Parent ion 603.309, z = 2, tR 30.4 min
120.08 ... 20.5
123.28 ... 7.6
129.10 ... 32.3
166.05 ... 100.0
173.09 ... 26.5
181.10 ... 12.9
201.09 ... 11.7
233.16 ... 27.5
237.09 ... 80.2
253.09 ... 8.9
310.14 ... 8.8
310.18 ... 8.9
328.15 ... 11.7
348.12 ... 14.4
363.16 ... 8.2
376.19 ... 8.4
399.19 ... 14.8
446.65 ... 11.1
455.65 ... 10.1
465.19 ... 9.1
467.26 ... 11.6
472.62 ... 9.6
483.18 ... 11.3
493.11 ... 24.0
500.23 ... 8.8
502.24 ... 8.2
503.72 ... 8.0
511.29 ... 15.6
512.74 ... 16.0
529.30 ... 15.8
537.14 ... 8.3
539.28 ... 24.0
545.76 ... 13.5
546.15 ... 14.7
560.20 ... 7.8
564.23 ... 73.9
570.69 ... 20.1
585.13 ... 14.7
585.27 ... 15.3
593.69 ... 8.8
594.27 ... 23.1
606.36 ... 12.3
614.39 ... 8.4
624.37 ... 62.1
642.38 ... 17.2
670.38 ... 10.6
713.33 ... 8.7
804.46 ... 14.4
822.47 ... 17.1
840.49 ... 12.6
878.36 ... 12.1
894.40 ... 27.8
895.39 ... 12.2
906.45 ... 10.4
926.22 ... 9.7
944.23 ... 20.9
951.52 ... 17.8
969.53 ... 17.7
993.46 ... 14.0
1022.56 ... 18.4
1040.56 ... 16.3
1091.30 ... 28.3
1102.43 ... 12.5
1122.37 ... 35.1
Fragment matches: 166.05 y(1) +M(ox); 237.09 y(2) +A; 564.23 y(5) +PTE; 906.45 y(8) +KTL; 201.09 b(2) +EA; 529.30 b(5) +VKT; 642.38 b(6) +L; 840.49 b(8) +PT; 969.53 b(9) +E; 1040.56 b(10) +A; 348.12 y(3)-H2O; 500.23 y(5)-CH4SO; 511.29 b(5)-H2O; 624.37 b(6)-H2O; 822.47 b(8)-H2O; 951.52 b(9)-H2O; 1022.56 b(10)-H2O; 173.09 a(2); 614.39 a(6); 310.14 internal-PTE-H2O; 328.15 internal-PTE; 399.19 internal-PTEA
Interpretation: EAVKTLPTEAM(ox)
How sure: almost certain
Modified residues: oxidation on M11
Molecular formula: C51H88N12O19S
From protein: U3 small nucleolar RNA-associated protein 6 homolog (UTP6, Q9NYH9)
Species: Homo sapiens
Observed mass: 1204.603 Da

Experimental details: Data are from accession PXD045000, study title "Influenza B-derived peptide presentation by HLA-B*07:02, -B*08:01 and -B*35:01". The sample analysed here came from Homo sapiens. The sample: strain: C1R.B*35:01; material: B-lymphoblastoid cells; genotype: transfected with HLA-B*35:01; treatment: uninfected; extract: HLA class I peptides immunopurified with W6/32 antibody; fraction: pool 4. Peptides analyzed as is, no protease digest. The instrument was Q Exactive.